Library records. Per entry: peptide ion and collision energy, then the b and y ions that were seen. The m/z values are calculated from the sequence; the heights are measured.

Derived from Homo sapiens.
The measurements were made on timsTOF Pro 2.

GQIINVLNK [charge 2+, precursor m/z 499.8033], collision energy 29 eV
261.156 11 y(2)+
299.171 6 b(3)+
374.240 12 y(3)+
412.255 10 b(4)+
473.308 10 y(4)+
526.298 10 b(5)+
587.351 49 y(5)+
625.367 8 b(6)+
700.435 100 y(6)+
738.451 5 b(7)+
813.519 43 y(7)+
852.494 3 b(8)+
941.578 9 y(8)+

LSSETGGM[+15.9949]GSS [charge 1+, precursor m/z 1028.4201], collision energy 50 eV
397.139 48 y(4)+
454.160 33 y(5)+
511.182 64 y(6)+
518.246 59 b(5)+
575.267 39 b(6)+
612.229 100 y(7)+
632.289 83 b(7)+
741.272 18 y(8)+
779.324 75 b(8)+
828.304 34 y(9)+
836.345 83 b(9)+
915.336 47 y(10)+
923.378 78 b(10)+

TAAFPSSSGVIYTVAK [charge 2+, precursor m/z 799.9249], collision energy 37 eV
244.129 100 b(3)+
391.198 34 b(4)+
418.266 34 y(4)+
488.250 60 b(5)+
575.282 40 b(6)+
581.329 34 y(5)+
662.314 37 b(7)+
694.413 33 y(6)+
749.346 44 b(8)+
793.482 50 y(7)+
806.368 8 b(9)+
850.503 8 y(8)+
905.436 37 b(10)+
937.535 43 y(9)+
1018.520 44 b(11)+
1024.567 36 y(10)+
1111.599 41 y(11)+
1181.584 53 b(12)+
1208.652 89 y(12)+
1355.721 42 y(13)+

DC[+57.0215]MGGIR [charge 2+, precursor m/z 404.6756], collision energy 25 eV
345.224 40 y(3)+
402.246 100 y(4)+
407.105 40 b(3)+
464.127 75 b(4)+
533.286 18 y(5)+
634.232 5 b(6)+

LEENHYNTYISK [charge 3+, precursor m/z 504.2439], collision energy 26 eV
234.145 24 y(2)+
347.229 14 y(3)+
372.177 19 b(3)+
393.674 25 b(6)++
486.219 9 b(4)+
510.292 12 y(4)+
513.256 18 y(8)++
570.278 17 y(9)++
611.340 14 y(5)+
623.278 13 b(5)+
634.799 100 y(10)++
699.320 65 y(11)++
725.383 11 y(6)+
786.342 9 b(6)+
888.446 19 y(7)+
900.385 8 b(7)+
1001.432 9 b(8)+
1025.505 5 y(8)+
1164.496 13 b(9)+

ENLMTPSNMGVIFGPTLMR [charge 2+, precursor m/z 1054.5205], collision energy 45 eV
244.093 54 b(2)+
306.159 98 y(2)+
357.177 85 b(3)+
419.243 52 y(3)+
488.217 52 b(4)+
589.265 83 b(5)+
617.344 51 y(5)+
674.365 91 y(6)+
773.350 51 b(7)+
821.434 68 y(7)+
887.393 45 b(8)+
934.518 72 y(8)+
1018.433 54 b(9)+
1033.586 100 y(9)+
1090.608 55 y(10)+
1174.523 55 b(11)+
1221.648 50 y(11)+
1287.607 13 b(12)+
1519.776 89 y(14)+

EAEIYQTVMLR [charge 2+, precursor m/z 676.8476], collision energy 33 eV
330.130 77 b(3)+
419.243 100 y(3)+
443.214 34 b(4)+
518.312 49 y(4)+
606.277 30 b(5)+
619.360 74 y(5)+
747.418 87 y(6)+
835.383 26 b(7)+
910.482 53 y(7)+
934.452 61 b(8)+
1023.566 27 y(8)+
1152.608 52 y(9)+

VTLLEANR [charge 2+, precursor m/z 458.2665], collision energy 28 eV
201.123 42 b(2)+
314.207 17 b(3)+
360.199 53 y(3)+
489.242 93 y(4)+
602.326 100 y(5)+
715.410 88 y(6)+
816.457 48 y(7)+

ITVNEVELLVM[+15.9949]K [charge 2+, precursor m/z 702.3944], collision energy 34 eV
294.148 37 y(2)+
393.217 56 y(3)+
506.301 65 y(4)+
557.293 61 b(5)+
619.385 44 y(5)+
656.361 17 b(6)+
748.427 55 y(6)+
785.404 36 b(7)+
847.496 56 y(7)+
898.488 30 b(8)+
976.538 52 y(8)+
1011.572 18 b(9)+
1090.581 100 y(9)+
1110.641 8 b(10)+
1189.650 56 y(10)+
1257.676 29 b(11)+

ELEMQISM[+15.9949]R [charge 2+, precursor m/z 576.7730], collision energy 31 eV
372.177 13 b(3)+
409.186 41 y(3)+
522.270 100 y(4)+
631.276 37 b(5)+
650.329 65 y(5)+
781.370 42 y(6)+
831.392 12 b(7)+
910.412 58 y(7)+
978.427 28 b(8)+
1023.496 18 y(8)+

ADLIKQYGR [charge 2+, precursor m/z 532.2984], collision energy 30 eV
300.155 33 b(3)+
395.204 38 y(3)+
413.239 23 b(4)+
523.262 64 y(4)+
651.357 100 y(5)+
669.393 21 b(6)+
764.441 26 y(6)+
832.456 16 b(7)+
877.525 18 y(7)+